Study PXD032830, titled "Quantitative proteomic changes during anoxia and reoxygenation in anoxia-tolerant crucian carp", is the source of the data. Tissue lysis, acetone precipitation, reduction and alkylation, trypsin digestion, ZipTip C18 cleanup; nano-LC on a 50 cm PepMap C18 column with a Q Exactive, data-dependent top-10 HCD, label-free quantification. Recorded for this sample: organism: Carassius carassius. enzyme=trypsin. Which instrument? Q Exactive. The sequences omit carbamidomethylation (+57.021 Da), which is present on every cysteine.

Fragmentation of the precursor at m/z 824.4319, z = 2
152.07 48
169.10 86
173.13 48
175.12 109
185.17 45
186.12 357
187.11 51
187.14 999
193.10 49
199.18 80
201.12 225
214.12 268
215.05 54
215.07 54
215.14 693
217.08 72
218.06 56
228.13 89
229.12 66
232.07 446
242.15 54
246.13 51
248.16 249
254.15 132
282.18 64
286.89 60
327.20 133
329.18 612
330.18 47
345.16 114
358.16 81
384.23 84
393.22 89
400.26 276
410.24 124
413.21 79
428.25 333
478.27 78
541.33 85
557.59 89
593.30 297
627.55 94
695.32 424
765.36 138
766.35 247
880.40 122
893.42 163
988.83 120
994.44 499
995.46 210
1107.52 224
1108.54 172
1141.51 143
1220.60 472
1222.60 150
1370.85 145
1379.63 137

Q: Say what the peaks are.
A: 248.16: y(2), 478.27: y(4), 695.32: y(6), 766.35: y(7), 880.40: y(8), 994.44: y(9), 1107.52: y(10), 1220.60: y(11), 215.14: b(2), 329.18: b(3), 428.25: b(4), 541.33: b(5), 410.24: b(4)-H2O, 187.14: a(2), 400.26: a(4), 173.13: internal VT-CO, 186.12: internal NV-CO, 201.12: internal VT, 214.12: internal NV, 218.06: internal GC, 228.13: internal LN, 413.21: internal INNA

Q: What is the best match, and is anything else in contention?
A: {"TLNVLINNAGCMVTK": "99%"}

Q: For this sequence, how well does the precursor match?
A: The calculated m/z is 824.4315, so the error is +0.5 ppm.